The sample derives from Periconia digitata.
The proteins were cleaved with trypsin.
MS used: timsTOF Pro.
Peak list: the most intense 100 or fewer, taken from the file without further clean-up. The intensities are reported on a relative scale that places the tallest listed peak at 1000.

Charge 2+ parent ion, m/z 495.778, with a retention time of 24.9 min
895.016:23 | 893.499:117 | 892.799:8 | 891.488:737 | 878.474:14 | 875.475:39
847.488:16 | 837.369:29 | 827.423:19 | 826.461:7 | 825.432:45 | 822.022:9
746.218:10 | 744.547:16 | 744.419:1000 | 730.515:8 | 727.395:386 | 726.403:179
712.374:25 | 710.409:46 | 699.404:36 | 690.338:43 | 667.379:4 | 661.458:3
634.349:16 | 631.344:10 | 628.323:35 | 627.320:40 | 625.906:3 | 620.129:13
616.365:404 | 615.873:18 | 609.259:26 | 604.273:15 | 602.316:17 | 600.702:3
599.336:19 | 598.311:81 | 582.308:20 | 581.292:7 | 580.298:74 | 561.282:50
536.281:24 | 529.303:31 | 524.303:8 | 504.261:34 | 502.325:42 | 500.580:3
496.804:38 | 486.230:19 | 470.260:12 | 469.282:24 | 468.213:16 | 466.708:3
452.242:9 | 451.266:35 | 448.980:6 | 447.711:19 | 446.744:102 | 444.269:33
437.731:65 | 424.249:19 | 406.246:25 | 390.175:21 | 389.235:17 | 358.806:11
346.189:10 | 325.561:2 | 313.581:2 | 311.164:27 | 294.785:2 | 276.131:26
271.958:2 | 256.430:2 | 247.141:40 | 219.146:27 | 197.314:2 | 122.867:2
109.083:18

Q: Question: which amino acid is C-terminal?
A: Lysine, written K.

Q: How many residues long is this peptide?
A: 8 residues long.

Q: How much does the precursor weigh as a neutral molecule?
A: 989.541 Da, where the mass equals 2 times (m/z − 1.00728).

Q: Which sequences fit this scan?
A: VFQNLLEK
P(correct): 99%

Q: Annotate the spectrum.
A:
ion	m/z
a2	219.146
b2	247.141
internal FQ	276.131
y3	389.235
internal FQN	390.175
y7-17^2+	437.731
internal NLLE	470.260
y4	502.325
y5-17	599.336
b5	602.316
y5	616.365
y6-18	726.403
y6-17	727.395
y6	744.419
b7-17	827.423
y7	891.488

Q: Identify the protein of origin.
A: Rieske domain-containing protein (PDIGIT_LOCUS1594, A0A9W4U4B5), residues 351 to 358.